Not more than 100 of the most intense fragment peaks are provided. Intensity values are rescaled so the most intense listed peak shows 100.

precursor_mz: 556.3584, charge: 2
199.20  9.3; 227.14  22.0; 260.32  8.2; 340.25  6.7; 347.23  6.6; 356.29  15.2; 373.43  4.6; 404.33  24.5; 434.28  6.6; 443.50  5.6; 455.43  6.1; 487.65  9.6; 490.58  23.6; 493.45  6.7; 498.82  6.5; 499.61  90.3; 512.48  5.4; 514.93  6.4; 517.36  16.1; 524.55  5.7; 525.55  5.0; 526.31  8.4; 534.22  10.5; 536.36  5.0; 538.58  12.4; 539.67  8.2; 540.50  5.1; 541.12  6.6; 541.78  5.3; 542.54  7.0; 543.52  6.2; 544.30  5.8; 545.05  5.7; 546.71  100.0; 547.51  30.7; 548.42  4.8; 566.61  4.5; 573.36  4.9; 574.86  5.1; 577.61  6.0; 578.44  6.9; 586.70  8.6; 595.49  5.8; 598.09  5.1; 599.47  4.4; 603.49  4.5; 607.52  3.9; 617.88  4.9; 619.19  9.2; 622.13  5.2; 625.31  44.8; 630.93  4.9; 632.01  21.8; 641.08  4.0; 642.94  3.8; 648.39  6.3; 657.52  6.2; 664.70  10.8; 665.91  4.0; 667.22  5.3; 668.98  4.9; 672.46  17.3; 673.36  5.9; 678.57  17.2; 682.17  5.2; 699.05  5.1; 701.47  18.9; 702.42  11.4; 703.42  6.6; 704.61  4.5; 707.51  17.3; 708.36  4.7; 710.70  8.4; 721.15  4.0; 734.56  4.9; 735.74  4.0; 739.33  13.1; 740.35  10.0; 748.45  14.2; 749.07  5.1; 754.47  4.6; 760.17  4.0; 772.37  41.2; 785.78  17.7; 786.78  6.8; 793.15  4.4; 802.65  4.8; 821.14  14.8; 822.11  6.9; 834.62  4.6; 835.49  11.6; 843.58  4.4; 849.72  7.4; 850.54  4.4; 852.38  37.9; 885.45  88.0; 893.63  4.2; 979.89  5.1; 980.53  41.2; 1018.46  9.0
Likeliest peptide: LLLDAVNLKI
How sure: 99%
Other contenders: nothing close
Chemical formula: C52H94N12O14
Monoisotopic mass: 1110.7012 Da
Mass error: +0.9 ppm
Backbone bonds with an ion: 8 of 9
What each peak is:
ion	m/z
a2+	199.20
b2+	227.14
b3+	340.25
y9++	499.61
b5+	526.31
b6+	625.31
b7+	739.33
y7-H2O+	754.47
y7+	772.37
b8-NH3+	835.49
b8+	852.38
y8+	885.45
b9+	980.53

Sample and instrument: The study's record names Bathymodiolus thermophilus and Bathymodiolus azoricus. Sample details: material: gill tissue. The peptides come from proteins digested with trypsin. Low-resolution MS/MS; allow 0.5 m/z on fragment masses.